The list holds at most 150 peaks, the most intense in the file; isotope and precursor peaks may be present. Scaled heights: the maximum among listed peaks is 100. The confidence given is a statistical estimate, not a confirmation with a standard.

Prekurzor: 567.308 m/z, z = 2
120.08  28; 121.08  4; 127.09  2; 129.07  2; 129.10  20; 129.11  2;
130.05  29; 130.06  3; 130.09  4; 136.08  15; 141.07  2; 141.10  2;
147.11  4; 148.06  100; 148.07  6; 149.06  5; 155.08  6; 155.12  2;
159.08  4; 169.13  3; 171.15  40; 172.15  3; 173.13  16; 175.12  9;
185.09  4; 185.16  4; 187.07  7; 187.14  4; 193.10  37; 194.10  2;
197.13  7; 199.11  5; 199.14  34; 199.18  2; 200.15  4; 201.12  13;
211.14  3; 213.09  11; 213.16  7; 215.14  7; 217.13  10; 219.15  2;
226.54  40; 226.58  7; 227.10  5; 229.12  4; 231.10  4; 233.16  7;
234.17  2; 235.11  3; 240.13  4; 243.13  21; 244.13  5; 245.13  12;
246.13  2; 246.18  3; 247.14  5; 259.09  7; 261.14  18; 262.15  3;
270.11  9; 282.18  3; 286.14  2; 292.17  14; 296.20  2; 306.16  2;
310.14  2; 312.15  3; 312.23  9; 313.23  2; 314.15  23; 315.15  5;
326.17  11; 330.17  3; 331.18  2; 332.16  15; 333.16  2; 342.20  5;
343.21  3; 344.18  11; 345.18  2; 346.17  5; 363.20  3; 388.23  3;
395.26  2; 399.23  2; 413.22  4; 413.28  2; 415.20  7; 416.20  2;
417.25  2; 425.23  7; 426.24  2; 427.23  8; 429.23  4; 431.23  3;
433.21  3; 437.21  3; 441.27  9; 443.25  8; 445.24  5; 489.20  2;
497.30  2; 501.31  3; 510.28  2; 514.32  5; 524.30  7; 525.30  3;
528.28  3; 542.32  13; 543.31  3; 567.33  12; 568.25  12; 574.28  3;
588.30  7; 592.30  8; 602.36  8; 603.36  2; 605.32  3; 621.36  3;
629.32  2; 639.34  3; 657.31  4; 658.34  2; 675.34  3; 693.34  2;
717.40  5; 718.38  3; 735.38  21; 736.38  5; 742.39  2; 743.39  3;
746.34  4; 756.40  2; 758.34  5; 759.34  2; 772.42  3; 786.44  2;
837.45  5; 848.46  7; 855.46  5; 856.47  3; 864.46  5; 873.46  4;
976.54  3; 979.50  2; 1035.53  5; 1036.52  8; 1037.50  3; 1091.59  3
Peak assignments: y1 (148.06), y2 (261.14), y5 (592.30), y6 (693.34), b2 (199.14), b3 (312.23), b4 (441.27), b5 (542.32), b7 (786.44), b8 (873.46), y1-H2O (130.05), y2-H2O (243.13), y3-H2O (330.17), y5-H2O (574.28), y6-H2O (675.34), b5-H2O (524.30), b6-H2O (621.36), b8-H2O (855.46), a2 (171.15), a4 (413.28), a5 (514.32), internal PFS-H2O (314.15), internal LET-H2O (326.17), internal PFS (332.16), internal VLE (342.20), internal LET (344.18), internal TPF (346.17), internal TPFS (433.21), internal VLET (443.25), internal PFSI (445.24), imm F (120.08), imm F+i (121.08), y1+i (149.06), a2+i (172.15), b2+i (200.15), b3+i (313.23), internal PFS-H2O+i (315.15), internal PFS+i (333.16), internal VLE+i (343.21), internal LET+i (345.18), b5-H2O+i (525.30), b8-H2O+i (856.47)
Call: VVLETPFSIE
ID confidence: 99%
Modified residues: none
Formula: C53H84N10O17
Intensity explained: 44%
Bond coverage: 7 of 9
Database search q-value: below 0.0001
Protein match: HD superfamily phosphohydrolase (Ferpe_1463, H9UDD9)
Position in protein: 358-367
Protein's organism: Fervidobacterium pennivorans
Precursor neutral mass: 1132.601 Da
Peptide ends: one end was not made by the enzyme

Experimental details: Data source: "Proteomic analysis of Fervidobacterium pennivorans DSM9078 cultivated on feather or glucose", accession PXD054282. Sampled organism(s): Fervidobacterium pennivorans DSM 9078. Experimental condition: strain: DSM 9078; genome: CP003260. Proteins were subjected to digestion with trypsin. The experiment used Orbitrap Exploris 480 as its mass spectrometer.